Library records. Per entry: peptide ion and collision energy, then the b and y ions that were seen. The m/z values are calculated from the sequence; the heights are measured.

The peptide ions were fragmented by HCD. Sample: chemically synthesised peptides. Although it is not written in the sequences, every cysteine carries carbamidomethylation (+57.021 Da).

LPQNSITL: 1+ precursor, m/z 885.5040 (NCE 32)
211.144	14	b(2)
233.150	10	y(2)
339.203	34	b(3)
453.246	45	b(4)
540.278	100	b(5)
653.362	40	b(6)
754.409	23	b(7)
772.420	52	y(7)

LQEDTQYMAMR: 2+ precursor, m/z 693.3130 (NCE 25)
175.119	4	y(1)
242.150	50	b(2)
306.159	6	y(2)
371.193	9	b(3)
377.197	12	y(3)
486.219	5	b(4)
508.237	12	y(4)
587.267	2	b(5)
636.771	11	y(10)²⁺
671.300	18	y(5)
715.326	2	b(6)
799.359	11	y(6)
878.389	2	b(7)
900.407	14	y(7)
1009.430	2	b(8)
1015.434	25	y(8)
1144.476	100	y(9)
1272.535	2	y(10)

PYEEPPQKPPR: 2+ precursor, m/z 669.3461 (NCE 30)
175.119	4	y(1)
261.123	27	b(2)
272.172	4	y(2)
369.224	25	y(3)
390.166	23	b(3)
410.245	36	y(7)²⁺
497.319	2	y(4)
519.209	34	b(4)
539.288	8	y(9)²⁺
620.820	16	y(10)²⁺
722.431	16	y(6)
819.484	100	y(7)
948.526	12	y(8)
969.468	4	b(8)
1077.569	27	y(9)
1240.632	10	y(10)

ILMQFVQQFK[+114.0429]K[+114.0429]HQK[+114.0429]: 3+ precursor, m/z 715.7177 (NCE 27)
227.175	37	b(2)
261.156	8	y(1)
358.216	2	b(3)
389.214	5	y(2)
505.778	2	y(5)²⁺
526.273	8	y(3)
579.312	4	y(6)²⁺
633.343	2	b(5)
643.342	4	y(7)²⁺
707.371	17	y(8)²⁺
756.905	25	y(9)²⁺
768.411	8	y(4)
830.439	48	y(10)²⁺
894.469	29	y(11)²⁺
959.989	100	y(12)²⁺
1010.549	7	y(5)
1016.531	29	y(13)²⁺
1157.617	6	y(6)
1285.676	7	y(7)
1413.735	3	y(8)

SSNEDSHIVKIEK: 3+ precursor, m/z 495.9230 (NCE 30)
147.113	14	y(1)
175.071	31	b(2)
276.155	14	y(2)
389.239	11	y(3)
433.777	6	y(7)²⁺
477.293	21	y(8)²⁺
517.334	11	y(4)
534.806	24	y(9)²⁺
599.327	32	y(10)²⁺
616.403	18	y(5)
656.349	100	y(11)²⁺
699.865	44	y(12)²⁺
729.487	14	y(6)
757.275	1	b(7)
866.546	4	y(7)
953.578	5	y(8)
1068.605	5	y(9)

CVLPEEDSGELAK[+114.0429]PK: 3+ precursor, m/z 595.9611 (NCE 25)
147.113	3	y(1)
244.166	64	y(2)
260.106	60	b(2)
335.716	14	y(5)²⁺
373.190	44	b(3)
400.237	3	y(6)²⁺
428.748	6	y(7)²⁺
470.243	3	b(4)
472.264	11	y(8)²⁺
486.303	47	y(3)
529.777	3	y(9)²⁺
557.341	100	y(4)
599.286	20	b(5)
670.425	67	y(5)
707.346	82	y(12)²⁺
728.328	16	b(6)
763.888	71	y(13)²⁺
771.859	5	b(13)²⁺
799.467	20	y(6)
843.355	17	b(7)
856.489	30	y(7)
930.387	10	b(8)
943.521	14	y(8)
987.409	17	b(9)
1058.548	8	y(9)
1116.451	42	b(10)
1187.590	2	y(10)
1229.535	3	b(11)
1300.573	3	b(12)

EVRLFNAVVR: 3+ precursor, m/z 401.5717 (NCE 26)
175.119	18	y(1)
187.132	3	y(3)²⁺
222.650	2	y(4)²⁺
274.187	100	y(2)
373.256	54	y(3)
385.219	4	b(3)
444.293	42	y(4)
487.798	13	y(8)²⁺
498.303	5	b(4)
537.333	4	y(9)²⁺
558.336	24	y(5)
645.372	10	b(5)
705.404	1	y(6)
759.415	11	b(6)
830.452	5	b(7)

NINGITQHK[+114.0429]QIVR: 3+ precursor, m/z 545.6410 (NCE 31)
175.119	9	y(1)
228.134	10	b(2)
274.187	3	y(2)
342.177	3	b(3)
387.271	2	y(3)
447.767	6	y(6)²⁺
511.796	2	y(7)²⁺
512.283	2	b(5)
515.330	7	y(4)
562.320	21	y(8)²⁺
618.862	8	y(9)²⁺
647.373	32	y(10)²⁺
704.394	100	y(11)²⁺
757.468	10	y(5)
760.936	6	y(12)²⁺
894.527	9	y(6)
1022.585	5	y(7)
1123.633	8	y(8)

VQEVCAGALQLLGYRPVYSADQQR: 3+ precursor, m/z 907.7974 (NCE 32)
175.119	7	y(1)
228.134	55	b(2)
357.177	55	b(3)
431.236	35	y(3)
456.245	7	b(4)
546.263	1	y(4)
610.313	1	y(10)²⁺
687.313	1	b(6)
691.844	2	y(11)²⁺
704.332	2	y(6)
720.355	14	y(12)²⁺
776.897	8	y(13)²⁺
833.439	10	y(14)²⁺
867.396	2	y(7)
897.468	12	y(15)²⁺
954.010	19	y(16)²⁺
989.529	13	y(17)²⁺
1009.530	2	b(18)²⁺
1018.040	64	y(18)²⁺
1053.558	49	y(19)²⁺
1063.517	11	y(9)
1088.565	1	b(20)²⁺
1133.573	100	y(20)²⁺
1183.108	42	y(21)²⁺
1247.629	66	y(22)²⁺

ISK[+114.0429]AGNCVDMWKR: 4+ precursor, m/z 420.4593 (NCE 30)
175.119	32	y(1)
201.123	12	b(2)
222.134	1	b(3)²⁺
245.150	2	y(3)²⁺
303.214	16	y(2)
310.671	15	y(4)²⁺
368.184	17	y(5)²⁺
417.718	13	y(6)²⁺
443.261	2	b(3)
489.293	35	y(3)
493.571	3	y(11)³⁺
497.733	28	y(7)²⁺
514.298	2	b(4)
522.582	7	y(12)³⁺
554.755	14	y(8)²⁺
583.266	41	y(9)²⁺
618.784	88	y(10)²⁺
620.334	40	y(4)
735.361	100	y(5)
834.429	23	y(6)
845.393	2	b(7)
994.460	9	y(7)
1165.524	3	y(9)
1236.561	3	y(10)

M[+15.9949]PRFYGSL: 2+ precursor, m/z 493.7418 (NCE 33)
132.102	93	y(1)
219.134	60	y(2)
245.095	2	b(2)
274.636	2	b(4)²⁺
276.155	4	y(3)
356.168	3	b(5)²⁺
384.679	11	b(6)²⁺
401.197	11	b(3)
428.195	3	b(7)²⁺
548.265	24	b(4)
711.328	30	b(5)
742.388	7	y(6)
768.350	100	b(6)
839.441	20	y(7)
855.382	69	b(7)

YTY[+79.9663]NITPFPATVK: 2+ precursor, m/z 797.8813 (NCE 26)
147.113	4	y(1)
246.181	4	y(2)
265.118	11	b(2)
347.229	4	y(3)
418.266	2	y(4)
508.148	9	b(3)
515.319	27	y(5)
622.191	22	b(4)
662.387	4	y(6)
665.826	2	y(11)²⁺
716.350	7	y(12)²⁺
735.275	32	b(5)
759.440	89	y(7)
836.323	16	b(6)
860.488	100	y(8)
973.572	13	y(9)
1080.444	5	b(8)
1087.615	14	y(10)
1330.644	14	y(11)
1431.692	1	y(12)